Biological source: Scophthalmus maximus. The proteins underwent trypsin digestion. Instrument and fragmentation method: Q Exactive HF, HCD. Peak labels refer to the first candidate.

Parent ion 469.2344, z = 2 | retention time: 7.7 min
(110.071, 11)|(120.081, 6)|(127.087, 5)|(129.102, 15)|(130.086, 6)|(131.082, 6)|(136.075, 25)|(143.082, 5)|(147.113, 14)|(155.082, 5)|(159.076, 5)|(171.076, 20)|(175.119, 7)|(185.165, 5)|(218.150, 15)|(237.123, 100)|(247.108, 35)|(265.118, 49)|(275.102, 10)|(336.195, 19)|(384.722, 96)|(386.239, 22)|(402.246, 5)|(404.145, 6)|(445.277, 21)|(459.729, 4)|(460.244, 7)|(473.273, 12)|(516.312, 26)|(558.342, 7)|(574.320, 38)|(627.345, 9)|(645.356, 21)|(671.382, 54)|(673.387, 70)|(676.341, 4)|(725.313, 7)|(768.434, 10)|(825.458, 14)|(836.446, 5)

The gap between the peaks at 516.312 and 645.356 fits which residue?
A gap of 129.044 fits glutamate (E), residue mass 129.043.

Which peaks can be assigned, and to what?
ion	m/z
a2	265.118
y6	516.312
Imm-Y	136.075
y5	445.277
y7	645.356
y1-H2O	129.102
y2	218.150
y1	147.113
b2-H2O	275.102
y7-H2O	627.345
b3-H2O	404.145
y1-NH3	130.086

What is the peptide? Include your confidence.
EYEAGGIAK
Reliability: 99%

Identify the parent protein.
Methylcrotonoyl-CoA carboxylase beta chain, mitochondrial (F2P81_014259, A0A6A4SJA0), residues 413 to 421 (shared; other genes: 1).

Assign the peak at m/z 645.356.
At m/z 645.356: y7, corresponding to the last 7 residues (EAGGIAK), charge 1+.